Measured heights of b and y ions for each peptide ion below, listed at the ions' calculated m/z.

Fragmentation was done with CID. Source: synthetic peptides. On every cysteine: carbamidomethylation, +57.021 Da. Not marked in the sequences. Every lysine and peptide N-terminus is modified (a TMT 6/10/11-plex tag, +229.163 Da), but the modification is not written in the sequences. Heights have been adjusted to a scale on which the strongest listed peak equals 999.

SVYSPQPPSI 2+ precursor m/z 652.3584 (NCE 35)
- 316.187/20 = y3
- 413.239/899 = y4
- 416.271/10 = b2
- 579.334/50 = b3
- 638.351/100 = y6
- 666.366/100 = b4
- 725.383/30 = y7
- 891.477/999 = b6

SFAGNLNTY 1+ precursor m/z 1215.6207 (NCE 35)
- 464.271/180 = b2
- 535.308/260 = b3
- 592.329/160 = b4
- 706.372/779 = b5
- 819.456/749 = b6
- 899.426/50 = y8
- 933.499/999 = b7
- 1034.547/749 = b8

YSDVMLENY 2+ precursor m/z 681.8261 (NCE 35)
- 296.124/295 = y2
- 393.234/16 = b1
- 425.167/131 = y3
- 480.266/16 = b2
- 538.251/164 = y4
- 595.292/66 = b3
- 669.291/131 = y5
- 694.361/377 = b4
- 768.360/33 = y6
- 825.401/835 = b5
- 938.485/999 = b6
- 1067.528/786 = b7
- 1181.571/66 = b8

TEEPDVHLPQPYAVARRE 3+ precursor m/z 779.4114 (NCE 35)
- 230.635/30 = y3^2
- 304.162/10 = y2
- 331.218/30 = b1
- 351.206/10 = y6^2
- 432.738/20 = y7^2
- 460.260/110 = b2
- 481.264/50 = y8^2
- 531.300/10 = y4
- 545.294/30 = y9^2
- 575.801/20 = b8^2
- 589.303/320 = b3
- 593.820/200 = y10^2
- 624.327/40 = b9^2
- 630.368/40 = y5
- 650.362/100 = y11^2
- 686.356/60 = b4
- 688.356/90 = b10^2
- 701.405/50 = y6
- 718.891/130 = y12^2
- 736.883/400 = b11^2
- 768.426/509 = y13^2
- 801.383/999 = b5
- 818.414/40 = b12^2
- 853.933/20 = b13^2
- 864.469/20 = y7
- 874.466/410 = y15^2
- 900.451/380 = b6
- 903.467/50 = b14^2
- 938.987/110 = y16^2
- 961.521/60 = y8
- 1003.508/70 = y17^2
- 1017.036/40 = b16^2
- 1037.510/100 = b7
- 1089.580/160 = y9
- 1095.087/20 = b17^2
- 1150.594/120 = b8
- 1186.633/140 = y10
- 1299.717/10 = y11
- 1375.706/10 = b10